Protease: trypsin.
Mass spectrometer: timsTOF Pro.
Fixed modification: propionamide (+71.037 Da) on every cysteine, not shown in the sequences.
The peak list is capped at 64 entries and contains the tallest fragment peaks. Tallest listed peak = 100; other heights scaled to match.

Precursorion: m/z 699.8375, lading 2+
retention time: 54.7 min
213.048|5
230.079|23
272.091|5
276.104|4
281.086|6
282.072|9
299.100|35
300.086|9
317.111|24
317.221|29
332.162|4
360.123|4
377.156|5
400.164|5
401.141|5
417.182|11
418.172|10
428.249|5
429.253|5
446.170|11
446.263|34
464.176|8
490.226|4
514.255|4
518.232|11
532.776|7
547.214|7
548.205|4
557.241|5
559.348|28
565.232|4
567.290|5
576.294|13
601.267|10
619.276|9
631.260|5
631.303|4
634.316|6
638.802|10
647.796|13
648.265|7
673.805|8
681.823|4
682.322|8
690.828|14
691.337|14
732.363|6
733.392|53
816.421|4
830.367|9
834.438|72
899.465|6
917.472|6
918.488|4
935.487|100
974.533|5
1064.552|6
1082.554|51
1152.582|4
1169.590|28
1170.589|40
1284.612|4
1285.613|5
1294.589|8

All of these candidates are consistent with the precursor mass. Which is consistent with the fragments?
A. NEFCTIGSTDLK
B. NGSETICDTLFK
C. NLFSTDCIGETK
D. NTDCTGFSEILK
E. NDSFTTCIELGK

It is E, NDSFTTCIELGK.

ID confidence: 99%
Ions assigned: 317.221 y3; 446.263 y4; 559.348 y5; 733.392 y6; 834.438 y7; 935.487 y8; 1082.554 y9; 1169.590 y10; 1284.612 y11; 230.079 b2; 317.111 b3; 464.176 b4; 565.232 b5; 428.249 y4-H2O; 816.421 y7-H2O; 917.472 y8-H2O; 1064.552 y9-H2O; 532.776 y9-H2O++; 1152.582 y10-NH3; 576.294 y10-H2O++; 213.048 b2-NH3; 299.100 b3-H2O; 300.086 b3-NH3; 446.170 b4-H2O; 547.214 b5-H2O; 548.205 b5-NH3; 648.265 b6-H2O; 690.828 precursor-H2O++; 276.104 TC internal; 417.182 CIE internal; 518.232 TCIE internal; 1170.589 y10 M+1; 1285.613 y11 M+1